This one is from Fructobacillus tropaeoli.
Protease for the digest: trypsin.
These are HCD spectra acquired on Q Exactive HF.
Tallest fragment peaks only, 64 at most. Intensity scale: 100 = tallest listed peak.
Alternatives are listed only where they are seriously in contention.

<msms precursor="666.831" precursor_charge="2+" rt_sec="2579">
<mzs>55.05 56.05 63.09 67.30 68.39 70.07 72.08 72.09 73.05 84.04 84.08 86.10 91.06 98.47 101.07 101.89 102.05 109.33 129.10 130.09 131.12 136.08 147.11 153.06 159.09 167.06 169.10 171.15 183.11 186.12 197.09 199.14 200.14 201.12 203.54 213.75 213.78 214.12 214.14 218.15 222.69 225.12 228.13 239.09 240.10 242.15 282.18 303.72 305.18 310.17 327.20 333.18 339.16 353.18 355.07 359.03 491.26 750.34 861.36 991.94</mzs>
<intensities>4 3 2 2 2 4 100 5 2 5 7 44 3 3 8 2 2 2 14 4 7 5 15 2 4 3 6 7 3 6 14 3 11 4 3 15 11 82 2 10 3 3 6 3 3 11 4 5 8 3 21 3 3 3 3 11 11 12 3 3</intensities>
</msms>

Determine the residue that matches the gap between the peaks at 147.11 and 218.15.
Gap 71.04: alanine (A), residue mass 71.04.

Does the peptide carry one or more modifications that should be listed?
No.

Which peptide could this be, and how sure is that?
{"VNLQQGSDWSAK": "99%"}

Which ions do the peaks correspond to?
72.08 -> immonium V; 84.04 -> immonium Q-NH3; 84.08 -> immonium K-NH3; 86.10 -> immonium L/I; 101.07 -> immonium Q; 129.10 -> y1-H2O; 130.09 -> y1-NH3; 147.11 -> y1; 159.09 -> immonium W; 186.12 -> a2; 197.09 -> b2-NH3; 200.14 -> y2-H2O; 201.12 -> y2-NH3; 214.12 -> b2; 218.15 -> y2; 228.13 -> internal NL; 242.15 -> internal LQ; 305.18 -> y3; 310.17 -> b3-NH3; 327.20 -> b3; 491.26 -> y4; 750.34 -> y7

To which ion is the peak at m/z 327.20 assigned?
m/z 327.20: b3, the first 3 residues (VNL), charge 1+.

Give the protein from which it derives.
RNA-binding protein YhbY (YhbY) (FTRO_0060280, A0A3F3H4B9), residues 50 to 61.

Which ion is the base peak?
m/z 72.08 is assigned as immonium V, that is, the immonium ion of valine.

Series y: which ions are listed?
y1, y2, y3, y4 and y7.